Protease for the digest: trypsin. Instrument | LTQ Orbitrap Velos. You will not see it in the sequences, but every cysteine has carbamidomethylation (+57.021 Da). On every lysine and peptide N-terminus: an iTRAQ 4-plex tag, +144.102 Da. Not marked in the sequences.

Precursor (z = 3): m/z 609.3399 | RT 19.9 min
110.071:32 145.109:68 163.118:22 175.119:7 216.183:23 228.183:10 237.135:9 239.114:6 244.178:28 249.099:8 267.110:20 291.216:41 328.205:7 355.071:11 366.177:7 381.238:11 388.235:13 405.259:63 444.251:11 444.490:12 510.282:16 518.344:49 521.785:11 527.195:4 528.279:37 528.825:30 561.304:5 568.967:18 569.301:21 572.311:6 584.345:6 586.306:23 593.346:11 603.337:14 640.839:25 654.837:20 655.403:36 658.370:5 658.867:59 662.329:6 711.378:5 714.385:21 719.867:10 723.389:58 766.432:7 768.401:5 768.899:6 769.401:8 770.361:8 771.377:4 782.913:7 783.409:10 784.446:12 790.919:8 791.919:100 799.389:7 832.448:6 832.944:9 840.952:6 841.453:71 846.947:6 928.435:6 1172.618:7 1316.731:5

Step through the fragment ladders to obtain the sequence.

Precursor m/z = 609.3399, charge = 3+, neutral mass = 1824.998 Da.

y ladder, read from the C-terminal end, beginning with water plus a proton (19.018):
y1 291.216: +272.198 = K(+144.10)
y2 405.259: +114.043 = N
y3 518.344: +113.085 = L/I
y4 655.403: +137.059 = H
y5 784.446: +129.043 = E
y? 1316.731: +532.285 = residues left unassigned
Between the last y ion and the whole peptide (MH+): 509.27 = residues left unassigned

The b ions, taken from the N-terminus, build up from a proton (1.007):
b1 244.178: +243.171 = V with the terminal +144.10
b2 381.238: +137.060 = H
b3 510.282: +129.044 = E
b5 770.361: +260.079 = a gap that fits E + M (order open)

Between the cleavages of b 770.361 and y 784.446, by the precursor mass: 272.21 = K(+144.10)

From these steps alone: VHE<260.079>KEHLNK. L = Leu or Ile.

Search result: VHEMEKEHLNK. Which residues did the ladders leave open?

ME weighs 260.083, for the gap of 260.079.
Whole peptide: calculated 1824.988 Da, measured 1824.998.

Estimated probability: 99%
Ions assigned: 110.07 [H immonium] | 145.11 [tag ion] | 216.18 [a1] | 239.11 [HE-CO internal] | 244.18 [b1] | 249.10 [HE-H2O internal] | 267.11 [HE internal] | 291.22 [y1] | 328.21 [y4^2] | 381.24 [b2] | 388.24 [y2-NH3] | 405.26 [y2] | 510.28 [b3] | 518.34 [y3] | 521.79 [b6^2] | 527.20 [HEME internal] | 528.28 [y10^3] | 528.83 [y6^2] | 584.35 [y7-H2O^2] | 586.31 [b7^2] | 593.35 [y7^2] | 603.34 [p-H2O^3] | 654.84 [b8^2] | 655.40 [y4] | 658.87 [y8^2] | 662.33 [EMEK internal] | 711.38 [b9^2] | 714.39 [y9-H2O^2] | 723.39 [y9^2] | 766.43 [y5-H2O] | 768.40 [b10^2] | 768.90 [b10^2+i] | 769.40 [b10^2+2i] | 770.36 [b5] | 782.91 [y10-H2O^2] | 783.41 [y10-NH3^2] | 784.45 [y5] | 791.92 [y10^2] | 1316.73 [y8]